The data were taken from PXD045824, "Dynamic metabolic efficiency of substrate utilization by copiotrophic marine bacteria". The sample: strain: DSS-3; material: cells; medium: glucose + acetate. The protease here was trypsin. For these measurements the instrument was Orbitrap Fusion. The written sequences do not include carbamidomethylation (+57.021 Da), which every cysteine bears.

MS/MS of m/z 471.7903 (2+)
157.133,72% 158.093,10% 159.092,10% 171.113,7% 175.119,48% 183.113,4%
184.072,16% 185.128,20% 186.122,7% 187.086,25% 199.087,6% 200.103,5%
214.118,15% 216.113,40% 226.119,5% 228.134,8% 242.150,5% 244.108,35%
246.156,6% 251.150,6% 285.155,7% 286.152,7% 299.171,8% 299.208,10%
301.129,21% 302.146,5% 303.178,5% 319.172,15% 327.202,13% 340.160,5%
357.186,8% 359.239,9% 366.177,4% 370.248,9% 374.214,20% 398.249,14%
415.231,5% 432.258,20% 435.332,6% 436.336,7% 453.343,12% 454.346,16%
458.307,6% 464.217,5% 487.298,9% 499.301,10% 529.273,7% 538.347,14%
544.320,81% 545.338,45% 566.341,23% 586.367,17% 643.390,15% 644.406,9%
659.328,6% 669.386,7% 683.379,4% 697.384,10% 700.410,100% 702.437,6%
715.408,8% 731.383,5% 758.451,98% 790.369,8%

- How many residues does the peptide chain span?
  10 residues.

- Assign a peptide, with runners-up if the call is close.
  ALGGVIIGSR - confident

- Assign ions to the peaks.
  175.119 = y1, 319.172 = y3, 432.258 = y4, 545.338 = y5, 644.406 = y6, 758.451 = y8, 185.128 = b2, 242.150 = b3, 299.171 = b4, 158.093 = y1-NH3, 302.146 = y3-NH3, 415.231 = y4-NH3, 157.133 = a2, 214.118 = GGV internal, 228.134 = LGG internal, 327.202 = LGGV internal
Likely interfering peptide: GWGVGIAQR, charge 2, m/z 472.26; its peaks: 244.108 = b2, 301.129 = b3, 303.178 = y2, 374.214 = y3, 487.298 = y4, 544.320 = y5, 643.390 = y6, 700.410 = y7